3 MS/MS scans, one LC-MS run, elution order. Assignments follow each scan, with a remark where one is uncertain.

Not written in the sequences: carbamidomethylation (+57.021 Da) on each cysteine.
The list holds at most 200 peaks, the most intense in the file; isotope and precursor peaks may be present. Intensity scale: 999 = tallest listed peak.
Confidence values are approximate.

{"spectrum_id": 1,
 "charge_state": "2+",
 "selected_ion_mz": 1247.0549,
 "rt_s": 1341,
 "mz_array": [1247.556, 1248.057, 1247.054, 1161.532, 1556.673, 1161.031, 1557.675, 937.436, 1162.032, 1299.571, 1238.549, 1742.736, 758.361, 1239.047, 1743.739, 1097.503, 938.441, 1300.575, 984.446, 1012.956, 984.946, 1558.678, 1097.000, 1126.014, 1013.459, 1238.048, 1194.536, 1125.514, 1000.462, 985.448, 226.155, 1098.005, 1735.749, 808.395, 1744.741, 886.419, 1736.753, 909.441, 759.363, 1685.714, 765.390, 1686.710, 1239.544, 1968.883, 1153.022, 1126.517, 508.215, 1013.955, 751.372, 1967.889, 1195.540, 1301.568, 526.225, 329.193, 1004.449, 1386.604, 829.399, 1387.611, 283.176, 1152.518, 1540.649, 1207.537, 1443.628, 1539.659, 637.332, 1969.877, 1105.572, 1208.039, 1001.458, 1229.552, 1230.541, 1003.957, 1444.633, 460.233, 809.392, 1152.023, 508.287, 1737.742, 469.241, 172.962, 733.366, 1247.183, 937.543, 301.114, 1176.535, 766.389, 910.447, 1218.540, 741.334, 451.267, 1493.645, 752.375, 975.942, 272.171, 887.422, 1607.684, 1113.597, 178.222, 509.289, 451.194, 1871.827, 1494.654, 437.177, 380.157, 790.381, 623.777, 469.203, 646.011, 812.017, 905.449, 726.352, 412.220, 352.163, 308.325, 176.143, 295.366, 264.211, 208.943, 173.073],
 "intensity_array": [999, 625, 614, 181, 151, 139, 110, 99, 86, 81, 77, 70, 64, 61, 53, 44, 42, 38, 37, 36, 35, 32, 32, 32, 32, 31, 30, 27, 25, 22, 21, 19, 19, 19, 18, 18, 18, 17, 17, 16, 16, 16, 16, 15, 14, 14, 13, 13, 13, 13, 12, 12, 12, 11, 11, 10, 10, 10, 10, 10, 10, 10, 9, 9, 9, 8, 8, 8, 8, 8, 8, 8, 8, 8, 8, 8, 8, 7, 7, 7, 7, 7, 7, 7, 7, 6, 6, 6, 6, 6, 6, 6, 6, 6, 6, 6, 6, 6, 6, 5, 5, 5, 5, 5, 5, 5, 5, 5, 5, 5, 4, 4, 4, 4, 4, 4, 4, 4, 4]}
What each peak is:
m/z 272.171: y2
m/z 329.193: y3
m/z 460.233: y4
m/z 758.361: y7
m/z 829.399: y8
m/z 886.419: y9
m/z 1000.462: y10
m/z 1299.571: y13
m/z 1386.604: y14
m/z 1443.628: y15
m/z 1556.673: y16
m/z 1685.714: y17
m/z 1742.736: y18
m/z 1967.889: y20
m/z 984.446: y20^2+
m/z 1012.956: y21^2+
m/z 1097.000: y23^2+
m/z 1125.514: y24^2+
m/z 1161.031: y25^2+
m/z 1218.540: y26^2+
m/z 301.114: b4
m/z 469.203: b6
m/z 526.225: b7
m/z 751.372: b9
m/z 808.395: b10
m/z 937.436: b11
m/z 1194.536: b14
m/z 1493.645: b17
m/z 1607.684: b18
m/z 1735.749: b20
m/z 741.334: y7-NH3
m/z 1539.659: y16-NH3
m/z 975.942: y20-NH3^2+
m/z 1003.957: y21-H2O^2+
m/z 1004.449: y21-NH3^2+
m/z 1152.023: y25-H2O^2+
m/z 380.157: b5-H2O
m/z 451.194: b6-H2O
m/z 508.215: b7-H2O
m/z 733.366: b9-H2O
m/z 790.381: b10-H2O
m/z 1176.535: b14-H2O
m/z 909.441: a11
m/z 1238.048: parent-H2O^2+
m/z 1238.549: parent-NH3^2+
m/z 1247.054: parent^2+
m/z 226.155: int(PK)
m/z 283.176: int(GPK)
m/z 412.220: int(PKGE)
m/z 451.267: int(PAGPK)
m/z 508.287: int(PAGPKG)
m/z 752.375: b9 isotope
m/z 759.363: y7 isotope
m/z 809.392: b10 isotope
m/z 887.422: y9 isotope
m/z 910.447: a11 isotope
m/z 938.441: b11 isotope
m/z 984.946: y20^2+ isotope
m/z 985.448: y20^2+ 2nd isotope
m/z 1001.458: y10 isotope
m/z 1013.459: y21^2+ isotope
m/z 1013.955: y21^2+ 2nd isotope
m/z 1097.503: y23^2+ isotope
m/z 1098.005: y23^2+ 2nd isotope
m/z 1126.014: y24^2+ isotope
m/z 1126.517: y24^2+ 2nd isotope
m/z 1152.518: y25-H2O^2+ isotope
m/z 1153.022: y25-H2O^2+ 2nd isotope
m/z 1161.532: y25^2+ isotope
m/z 1162.032: y25^2+ 2nd isotope
m/z 1195.540: b14 isotope
m/z 1239.047: parent-NH3^2+ isotope
m/z 1239.544: parent-NH3^2+ 2nd isotope
m/z 1247.556: parent^2+ isotope
m/z 1248.057: parent^2+ 2nd isotope
m/z 1300.575: y13 isotope
m/z 1301.568: y13 2nd isotope
m/z 1387.611: y14 isotope
m/z 1444.633: y15 isotope
m/z 1494.654: b17 isotope
m/z 1557.675: y16 isotope
m/z 1558.678: y16 2nd isotope
m/z 1686.710: y17 isotope
m/z 1736.753: b20 isotope
m/z 1737.742: b20 2nd isotope
m/z 1743.739: y18 isotope
m/z 1744.741: y18 2nd isotope
m/z 1968.883: y20 isotope
m/z 1969.877: y20 2nd isotope
Best hit: GDAGPAGPKGEP[Oxidation]GSP[Oxidation]GENGAP[Oxidation]GQMGPR 0.75

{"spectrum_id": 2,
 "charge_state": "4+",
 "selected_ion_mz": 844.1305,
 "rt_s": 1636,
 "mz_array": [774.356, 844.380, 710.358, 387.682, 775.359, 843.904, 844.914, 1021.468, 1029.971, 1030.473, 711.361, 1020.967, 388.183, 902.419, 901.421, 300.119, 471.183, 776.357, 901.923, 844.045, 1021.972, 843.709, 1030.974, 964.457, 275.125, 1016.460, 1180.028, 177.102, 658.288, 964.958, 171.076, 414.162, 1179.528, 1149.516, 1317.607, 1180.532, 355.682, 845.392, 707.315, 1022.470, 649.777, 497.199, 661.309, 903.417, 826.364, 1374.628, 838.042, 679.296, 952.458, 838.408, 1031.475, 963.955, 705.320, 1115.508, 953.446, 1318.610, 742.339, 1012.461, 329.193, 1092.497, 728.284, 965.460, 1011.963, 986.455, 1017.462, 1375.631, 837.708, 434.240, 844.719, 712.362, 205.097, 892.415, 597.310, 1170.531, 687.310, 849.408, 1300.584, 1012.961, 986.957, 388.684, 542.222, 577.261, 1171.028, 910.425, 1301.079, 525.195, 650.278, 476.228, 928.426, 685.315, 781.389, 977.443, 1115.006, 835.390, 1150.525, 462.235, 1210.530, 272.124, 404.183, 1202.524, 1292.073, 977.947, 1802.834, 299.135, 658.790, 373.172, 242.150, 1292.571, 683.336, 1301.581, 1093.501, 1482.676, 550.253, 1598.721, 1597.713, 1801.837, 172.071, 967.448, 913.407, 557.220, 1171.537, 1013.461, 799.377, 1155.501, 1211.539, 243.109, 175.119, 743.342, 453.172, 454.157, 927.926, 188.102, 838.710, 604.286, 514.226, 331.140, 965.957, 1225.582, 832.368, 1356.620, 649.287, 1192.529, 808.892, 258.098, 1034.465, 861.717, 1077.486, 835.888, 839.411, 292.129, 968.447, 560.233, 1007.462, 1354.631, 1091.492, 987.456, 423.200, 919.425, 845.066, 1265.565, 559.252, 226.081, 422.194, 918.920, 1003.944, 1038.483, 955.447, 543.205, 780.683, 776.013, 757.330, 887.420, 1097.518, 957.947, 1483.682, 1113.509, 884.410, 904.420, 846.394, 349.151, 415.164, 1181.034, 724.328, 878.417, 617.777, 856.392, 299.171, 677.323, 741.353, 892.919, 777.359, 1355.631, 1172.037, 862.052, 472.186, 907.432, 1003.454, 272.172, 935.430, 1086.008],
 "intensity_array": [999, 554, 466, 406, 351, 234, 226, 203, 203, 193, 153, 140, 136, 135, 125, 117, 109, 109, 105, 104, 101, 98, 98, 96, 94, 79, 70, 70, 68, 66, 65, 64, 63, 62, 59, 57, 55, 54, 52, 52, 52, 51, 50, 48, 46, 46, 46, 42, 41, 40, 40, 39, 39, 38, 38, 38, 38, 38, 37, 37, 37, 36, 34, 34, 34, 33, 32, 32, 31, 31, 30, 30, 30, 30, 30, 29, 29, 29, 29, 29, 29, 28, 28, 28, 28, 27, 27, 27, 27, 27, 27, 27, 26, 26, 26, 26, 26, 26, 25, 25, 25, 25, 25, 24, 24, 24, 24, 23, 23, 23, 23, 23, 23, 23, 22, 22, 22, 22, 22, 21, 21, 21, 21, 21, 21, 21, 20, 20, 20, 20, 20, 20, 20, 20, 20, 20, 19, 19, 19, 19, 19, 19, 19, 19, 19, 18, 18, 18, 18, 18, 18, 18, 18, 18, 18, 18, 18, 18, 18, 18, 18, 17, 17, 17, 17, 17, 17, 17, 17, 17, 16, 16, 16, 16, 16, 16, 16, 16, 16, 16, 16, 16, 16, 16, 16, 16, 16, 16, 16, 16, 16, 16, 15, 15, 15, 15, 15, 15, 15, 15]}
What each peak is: nothing assigned
Best hit: not identified

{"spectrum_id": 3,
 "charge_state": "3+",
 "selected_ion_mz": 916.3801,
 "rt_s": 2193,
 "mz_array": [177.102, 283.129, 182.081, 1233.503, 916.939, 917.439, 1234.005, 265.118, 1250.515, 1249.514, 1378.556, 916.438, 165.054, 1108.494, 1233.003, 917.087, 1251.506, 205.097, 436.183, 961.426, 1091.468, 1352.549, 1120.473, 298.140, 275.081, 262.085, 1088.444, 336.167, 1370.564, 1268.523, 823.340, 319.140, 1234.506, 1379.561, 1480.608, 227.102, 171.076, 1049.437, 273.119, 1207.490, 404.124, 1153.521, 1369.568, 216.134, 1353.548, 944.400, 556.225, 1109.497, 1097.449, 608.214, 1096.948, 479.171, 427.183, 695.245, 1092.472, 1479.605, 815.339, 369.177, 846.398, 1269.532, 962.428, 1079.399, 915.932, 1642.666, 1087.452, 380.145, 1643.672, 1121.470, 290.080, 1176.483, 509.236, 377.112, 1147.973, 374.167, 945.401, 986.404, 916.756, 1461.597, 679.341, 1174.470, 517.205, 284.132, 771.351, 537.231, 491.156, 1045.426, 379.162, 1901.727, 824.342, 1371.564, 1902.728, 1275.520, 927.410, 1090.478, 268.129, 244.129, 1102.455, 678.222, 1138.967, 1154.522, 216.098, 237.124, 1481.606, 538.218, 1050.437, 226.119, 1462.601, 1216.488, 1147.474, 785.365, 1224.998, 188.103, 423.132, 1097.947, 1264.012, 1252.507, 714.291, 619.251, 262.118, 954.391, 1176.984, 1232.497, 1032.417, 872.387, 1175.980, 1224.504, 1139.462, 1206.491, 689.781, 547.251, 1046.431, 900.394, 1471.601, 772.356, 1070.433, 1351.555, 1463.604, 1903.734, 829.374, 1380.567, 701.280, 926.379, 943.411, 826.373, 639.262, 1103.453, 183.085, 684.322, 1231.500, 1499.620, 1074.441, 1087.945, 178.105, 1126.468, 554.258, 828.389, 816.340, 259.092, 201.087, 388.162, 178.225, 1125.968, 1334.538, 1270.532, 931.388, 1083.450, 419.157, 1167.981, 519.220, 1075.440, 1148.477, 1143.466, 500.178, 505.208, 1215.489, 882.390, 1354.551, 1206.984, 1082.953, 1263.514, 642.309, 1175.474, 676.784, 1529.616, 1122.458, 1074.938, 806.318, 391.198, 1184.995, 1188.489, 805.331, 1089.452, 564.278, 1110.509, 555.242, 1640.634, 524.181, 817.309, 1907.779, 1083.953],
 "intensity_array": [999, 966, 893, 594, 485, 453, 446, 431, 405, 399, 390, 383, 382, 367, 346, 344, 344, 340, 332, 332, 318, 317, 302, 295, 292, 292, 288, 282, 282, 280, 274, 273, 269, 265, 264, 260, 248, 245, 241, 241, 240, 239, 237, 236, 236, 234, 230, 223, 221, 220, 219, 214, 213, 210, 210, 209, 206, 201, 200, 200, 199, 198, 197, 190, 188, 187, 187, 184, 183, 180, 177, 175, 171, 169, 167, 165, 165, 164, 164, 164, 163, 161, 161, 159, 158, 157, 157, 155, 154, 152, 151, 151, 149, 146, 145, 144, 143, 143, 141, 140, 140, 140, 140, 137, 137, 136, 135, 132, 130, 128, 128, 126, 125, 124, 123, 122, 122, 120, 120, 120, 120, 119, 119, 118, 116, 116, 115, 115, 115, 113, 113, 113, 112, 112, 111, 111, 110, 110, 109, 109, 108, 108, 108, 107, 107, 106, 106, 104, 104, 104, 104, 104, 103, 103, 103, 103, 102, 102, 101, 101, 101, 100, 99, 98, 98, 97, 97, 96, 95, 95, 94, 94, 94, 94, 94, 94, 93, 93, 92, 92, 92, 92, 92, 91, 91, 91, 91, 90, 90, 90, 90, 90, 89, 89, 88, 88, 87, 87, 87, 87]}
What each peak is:
m/z 182.081: y1
m/z 283.129: y2
m/z 555.242: y5
m/z 846.398: y7
m/z 961.426: y8
m/z 1108.494: y9
m/z 1268.523: y10
m/z 1369.568: y11
m/z 205.097: b2
m/z 319.140: b3
m/z 479.171: b4
m/z 608.214: b5
m/z 695.245: b6
m/z 823.340: b7
m/z 1049.437: b9
m/z 1120.473: b10
m/z 1249.514: b11
m/z 1378.556: b12
m/z 689.781: b12^2+
m/z 1479.605: b13
m/z 1901.727: b16
m/z 1096.948: b18^2+
m/z 1147.474: b19^2+
m/z 1233.003: b21^2+
m/z 265.118: y2-H2O
m/z 379.162: y3-H2O
m/z 380.145: y3-NH3
m/z 436.183: y4-H2O
m/z 537.231: y5-H2O
m/z 538.218: y5-NH3
m/z 701.280: y6-NH3
m/z 828.389: y7-H2O
m/z 829.374: y7-NH3
m/z 943.411: y8-H2O
m/z 944.400: y8-NH3
m/z 1090.478: y9-H2O
m/z 1091.468: y9-NH3
m/z 1250.515: y10-H2O
m/z 1351.555: y11-H2O
m/z 1352.549: y11-NH3
m/z 1480.608: y12-H2O
m/z 1907.779: y16-NH3
m/z 954.391: y16-NH3^2+
m/z 1125.968: y19-H2O^2+
m/z 1206.491: y20-NH3^2+
m/z 1263.514: y21-NH3^2+
m/z 678.222: b6-NH3
m/z 805.331: b7-H2O
m/z 806.318: b7-NH3
m/z 1032.417: b9-NH3
m/z 1102.455: b10-H2O
m/z 1231.500: b11-H2O
m/z 1232.497: b11-NH3
m/z 1461.597: b13-H2O
m/z 1088.444: b18-NH3^2+
m/z 1138.967: b19-NH3^2+
m/z 177.102: a2
m/z 1092.472: a10
m/z 188.103: int(NT-CO)
m/z 201.087: int(EA)
m/z 216.098: int(NT)
m/z 216.134: int(SK)
m/z 227.102: int(PE)
m/z 244.129: int(DK)
m/z 259.092: int(EE)
m/z 262.085: int(TC)
m/z 262.118: int(FN)
m/z 273.119: int(TGN)
m/z 275.081: int(NC)
m/z 290.080: int(CE)
m/z 298.140: int(PEA)
m/z 374.167: int(TGNT)
m/z 377.112: int(CES)
m/z 391.198: int(FDK)
m/z 404.124: int(NCE)
m/z 423.132: int(CFD)
m/z 427.183: int(PEAE)
m/z 491.156: int(NCES)
m/z 505.208: int(CESK)
m/z 524.181: int(TCFD)
m/z 554.258: int(FDKY)
m/z 556.225: int(PEAEE)
m/z 178.105: a2 isotope
m/z 183.085: y1 isotope
m/z 284.132: y2 isotope
m/z 824.342: b7 isotope
m/z 945.401: y8-NH3 isotope
m/z 962.428: y8 isotope
m/z 1050.437: b9 isotope
m/z 1097.449: b18^2+ isotope
m/z 1097.947: b18^2+ 2nd isotope
m/z 1103.453: b10-H2O isotope
m/z 1109.497: y9 isotope
m/z 1110.509: y9 2nd isotope
m/z 1121.470: b10 isotope
m/z 1126.468: y19-H2O^2+ isotope
m/z 1139.462: b19-NH3^2+ isotope
m/z 1147.973: b19^2+ isotope
m/z 1148.477: b19^2+ 2nd isotope
m/z 1206.984: y20-NH3^2+ isotope
m/z 1207.490: y20-NH3^2+ 2nd isotope
m/z 1233.503: b21^2+ isotope
m/z 1234.005: b21^2+ 2nd isotope
m/z 1234.506: b21^2+ 3rd isotope
m/z 1264.012: y21-NH3^2+ isotope
m/z 1269.532: y10 isotope
m/z 1270.532: y10 2nd isotope
m/z 1353.548: y11-NH3 isotope
m/z 1354.551: y11-NH3 2nd isotope
m/z 1370.564: y11 isotope
m/z 1371.564: y11 2nd isotope
m/z 1379.561: b12 isotope
m/z 1380.567: b12 2nd isotope
m/z 1462.601: b13-H2O isotope
m/z 1463.604: b13-H2O 2nd isotope
m/z 1481.606: y12-H2O isotope
m/z 1902.728: b16 isotope
m/z 1903.734: b16 2nd isotope
Best hit: GFNCESKPEAEETCFDKYTGNTY 0.99
Monoisotopic mass: 2746.1163 Da; Protein match: Fibronectin (FN1, P02751)

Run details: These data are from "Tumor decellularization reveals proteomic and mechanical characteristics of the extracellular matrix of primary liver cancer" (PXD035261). The origin of the sample is Homo sapiens. Digestion enzyme: trypsin. Data were collected with HCD fragmentation on Orbitrap Fusion Lumos.